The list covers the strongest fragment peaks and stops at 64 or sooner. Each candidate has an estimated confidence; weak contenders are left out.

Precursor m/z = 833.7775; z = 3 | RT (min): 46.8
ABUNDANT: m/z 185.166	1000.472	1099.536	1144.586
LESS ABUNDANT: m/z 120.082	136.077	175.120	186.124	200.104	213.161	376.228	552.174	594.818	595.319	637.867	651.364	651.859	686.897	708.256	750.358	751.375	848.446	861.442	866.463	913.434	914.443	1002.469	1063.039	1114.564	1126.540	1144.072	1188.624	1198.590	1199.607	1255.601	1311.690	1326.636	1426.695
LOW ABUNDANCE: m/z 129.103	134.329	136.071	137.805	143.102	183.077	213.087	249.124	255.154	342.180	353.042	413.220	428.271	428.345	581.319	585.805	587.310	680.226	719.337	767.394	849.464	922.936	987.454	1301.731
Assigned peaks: 175.120 (y1 +R), 587.310 (y4 +QFH), 750.358 (y5 +Y), 913.434 (y6 +Y), 1000.472 (y7 +S), 1099.536 (y8 +V), 1198.590 (y9 +V), 1311.690 (y10 +L), 1426.695 (y11 +D), 1144.072 (y18^2+), 213.161 (b2 +VI), 376.228 (b3 +Y), 848.446 (b7), 1188.624 (b10 +PKD), 594.818 (b10^2+), 651.364 (b11^2+ +L), 585.805 (b10-H2O^2+), 866.463 (b15-H2O^2+), 185.166 (a2), 120.082 (immonium F), 136.077 (immonium Y), 595.319 (b10^2+ isotope), 914.443 (y6 isotope)
Peptide call: VIYMARNPKDLVVSYYQFHR, 99%
Formula: C116H175N31O29S; Calculated mass: 2498.2893 Da; Precursor error: +8.6 ppm; Backbone bonds with an ion: 12 of 19; Source protein: Sulfotransferase 4A1 (SULT4A1, Q9BR01); Residues: 128-147; Organism: Homo sapiens; Observed mass: 2498.311 Da; Stretches of unproven order: V1-I2, M4-N7, P8-K9, Q17-H19

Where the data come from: The sample under study is from Homo sapiens. Digest: trypsin. Fragmented using HCD.